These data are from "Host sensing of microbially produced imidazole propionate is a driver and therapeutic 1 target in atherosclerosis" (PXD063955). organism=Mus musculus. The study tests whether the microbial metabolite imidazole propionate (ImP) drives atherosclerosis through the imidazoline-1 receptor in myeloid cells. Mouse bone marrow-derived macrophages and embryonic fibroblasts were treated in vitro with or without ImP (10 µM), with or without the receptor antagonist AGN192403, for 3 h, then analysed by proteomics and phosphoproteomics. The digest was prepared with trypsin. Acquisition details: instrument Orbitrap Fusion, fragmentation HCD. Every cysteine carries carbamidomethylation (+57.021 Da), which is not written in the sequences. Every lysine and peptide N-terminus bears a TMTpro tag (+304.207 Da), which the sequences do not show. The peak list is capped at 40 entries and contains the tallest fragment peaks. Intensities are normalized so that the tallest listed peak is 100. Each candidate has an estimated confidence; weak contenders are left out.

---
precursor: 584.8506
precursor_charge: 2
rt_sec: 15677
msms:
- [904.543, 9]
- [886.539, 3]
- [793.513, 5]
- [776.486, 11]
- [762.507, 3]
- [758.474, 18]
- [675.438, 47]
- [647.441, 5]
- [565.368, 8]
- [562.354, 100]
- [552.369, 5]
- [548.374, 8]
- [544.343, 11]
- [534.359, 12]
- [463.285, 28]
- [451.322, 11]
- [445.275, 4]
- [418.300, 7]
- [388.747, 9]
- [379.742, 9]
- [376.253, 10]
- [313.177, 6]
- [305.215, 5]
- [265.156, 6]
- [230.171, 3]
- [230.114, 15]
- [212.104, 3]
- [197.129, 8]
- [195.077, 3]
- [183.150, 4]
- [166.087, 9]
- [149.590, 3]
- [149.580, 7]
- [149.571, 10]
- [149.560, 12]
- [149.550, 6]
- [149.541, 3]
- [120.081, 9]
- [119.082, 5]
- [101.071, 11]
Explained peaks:
- immonium Q, 101.071
- immonium F, 120.081
- y1, 166.087
- int(TQ-H2O), 212.104
- int(TQ), 230.114
- y2, 265.156
- cleaved tag, 305.215
- b1, 376.253
- b2-H2O, 445.275
- b2, 463.285
- a3, 534.359
- b3-H2O, 544.343
- b3, 562.354
- a4, 647.441
- b4, 675.438
- b5-H2O, 758.474
- b5, 776.486
- b6-H2O, 886.539
- b6, 904.543
Peptide: ASVITQVF
Chance of being right: 99%
Mods: only the fixed ones; Molecular formula: C48[13C]7H90N10[15N]2O15; Calculated monoisotopic mass: 1167.6824 Da; Precursor error: +3.6 ppm; Cleavages seen: 7 of 7; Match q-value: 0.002; Source protein: Vigilin (Hdlbp, Q8VDJ3); Species: Mus musculus; Neutral mass: 1167.687 Da; Cleavage: one end was not made by the enzyme; Order not fixed by the main ion series: none